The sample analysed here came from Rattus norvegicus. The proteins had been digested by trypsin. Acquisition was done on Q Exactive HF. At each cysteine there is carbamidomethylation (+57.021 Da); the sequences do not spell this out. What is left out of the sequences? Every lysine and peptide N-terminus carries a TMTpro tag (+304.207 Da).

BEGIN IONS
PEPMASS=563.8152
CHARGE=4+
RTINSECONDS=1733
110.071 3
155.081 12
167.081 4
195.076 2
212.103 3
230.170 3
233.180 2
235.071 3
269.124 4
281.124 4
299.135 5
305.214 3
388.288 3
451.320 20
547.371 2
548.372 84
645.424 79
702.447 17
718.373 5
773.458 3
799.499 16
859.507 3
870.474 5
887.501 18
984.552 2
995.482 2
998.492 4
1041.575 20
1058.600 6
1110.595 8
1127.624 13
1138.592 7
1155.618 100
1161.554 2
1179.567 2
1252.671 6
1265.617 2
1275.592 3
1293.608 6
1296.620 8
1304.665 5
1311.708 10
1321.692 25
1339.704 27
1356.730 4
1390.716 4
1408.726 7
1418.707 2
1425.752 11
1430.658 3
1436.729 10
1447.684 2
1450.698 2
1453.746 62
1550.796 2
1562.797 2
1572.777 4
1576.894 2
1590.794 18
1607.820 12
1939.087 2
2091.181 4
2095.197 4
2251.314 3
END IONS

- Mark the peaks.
  int. PG at 155.081 | int. PN at 212.103 | int. NPG at 269.124 | int. NPS-H2O at 281.124 | int. NPS at 299.135 | intact tag at 305.214 | y1+ at 451.320 | y2+ at 548.372 | y3+ at 645.424 | y4+ at 702.447 | b11-H2O++ at 718.373 | b4+ at 773.458 | y5+ at 799.499 | a5+ at 859.507 | b5-NH3+ at 870.474 | b5+ at 887.501 | b6+ at 984.552 | b7+ at 1041.575 | a8+ at 1127.624 | b8-NH3+ at 1138.592 | b8+ at 1155.618 | b9+ at 1252.671 | a10+ at 1311.708 | b10-H2O+ at 1321.692 | b10+ at 1339.704 | a11+ at 1425.752 | b11-NH3+ at 1436.729 | b11+ at 1453.746 | b12+ at 1550.796 | b13-NH3+ at 1590.794 | b13+ at 1607.820

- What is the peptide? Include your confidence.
  #1 RTPNNPGNPSNPGPPK (very high)

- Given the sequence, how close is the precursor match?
  Against the calculated m/z of 563.8152, the error is -0.1 ppm.

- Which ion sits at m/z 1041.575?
  Identity of m/z 1041.575: b7+ - the first 7 residues (RTPNNPG), charge 1+.

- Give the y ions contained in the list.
  y1, y2, y3, y4 and y5.

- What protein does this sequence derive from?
  Voltage-dependent P/Q-type calcium channel subunit alpha-1A (Cacna1a, P54282), residues 1076 to 1091.